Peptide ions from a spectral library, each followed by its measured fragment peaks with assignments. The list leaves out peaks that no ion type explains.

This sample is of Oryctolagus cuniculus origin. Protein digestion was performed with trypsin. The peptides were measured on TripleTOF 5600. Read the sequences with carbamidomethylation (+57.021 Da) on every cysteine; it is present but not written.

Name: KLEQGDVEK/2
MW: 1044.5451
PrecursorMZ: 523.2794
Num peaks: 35
102.054 11 imm E
129.103 69 y1-H2O+
130.088 21 y1-NH3+
147.113 25 y1+
214.193 8 a2+
215.139 7 int(LE-CO)
224.175 13 b2-H2O+
225.161 10 b2-NH3+
242.185 11 b2+
243.136 6 int(LE)
258.145 37 y2-H2O+
276.157 27 y2+
301.114 17 int(QGD)
353.218 13 b3-H2O+
371.233 14 b3+
375.224 40 y3+
400.181 10 int(QGDV)
430.160 10 int(EQGD)
482.260 7 b4-NH3+
490.243 9 y4+
514.769 20 precursor-NH3++
539.281 6 b5-NH3+
547.271 32 y5+
654.303 15 b6-NH3+
657.322 14 y6-H2O+
658.309 22 y6-NH3+
671.335 67 b6+
675.333 35 y6+
742.413 15 a7+
753.385 6 b7-NH3+
770.407 27 b7+
786.366 29 y7-H2O+
804.373 94 y7+
899.438 27 b8+
917.456 100 y8+
ID confidence: very strong, 99%

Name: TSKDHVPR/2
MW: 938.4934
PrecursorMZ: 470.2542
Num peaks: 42
110.071 6 imm H
161.092 8 a2+
175.120 10 y1+
189.088 2 b2+
209.141 8 int(HV-CO)
216.135 8 int(SK)
225.097 3 int(DH-CO)
237.133 9 int(HV)
244.130 4 int(KD)
253.093 23 int(DH)
254.163 2 y2-H2O+
254.653 5 y4++
255.146 18 y2-NH3+
272.172 54 y2+
312.166 3 y5++
313.149 2 int(SKD-H2O)
331.163 3 int(SKD)
352.161 15 int(DHV)
354.215 3 y3-NH3+
367.213 2 y6-H2O++
367.701 3 y6-NH3++
371.240 27 y3+
376.213 16 y6++
381.188 2 int(KDH)
410.721 3 y7-H2O++
414.194 5 b4-H2O+
419.730 17 y7++
432.209 8 b4+
461.248 9 precursor-H2O++
468.223 2 int(SKDH)
491.270 2 y4-NH3+
508.299 100 y4+
541.269 6 a5+
551.257 2 b5-H2O+
569.262 4 b5+
606.299 5 y5-NH3+
623.325 76 y5+
640.340 6 a6+
650.325 2 b6-H2O+
668.335 9 b6+
751.421 25 y6+
838.455 8 y7+
ID confidence: very strong, 99%

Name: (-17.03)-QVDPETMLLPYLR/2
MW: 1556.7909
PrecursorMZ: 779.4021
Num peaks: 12
328.151 33 int(PET)
423.194 21 b4+
434.236 18 y3-NH3+
531.295 34 y4-NH3+
548.317 100 y4+
635.258 23 b6-H2O+
653.290 10 b6+
661.409 51 y5+
774.483 36 y6+
905.527 36 y7+
1006.564 44 y8+
1117.626 10 y9-H2O+
ID confidence: very strong, 99%

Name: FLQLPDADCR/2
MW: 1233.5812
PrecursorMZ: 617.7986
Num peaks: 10
120.081 22 imm F
233.164 20 a2+
261.161 9 b2+
318.126 8 y2-NH3+
335.154 29 y2+
389.217 8 b3+
521.220 13 y4+
733.290 100 y6+
846.393 8 y7+
974.448 7 y8+
ID confidence: very strong, 99%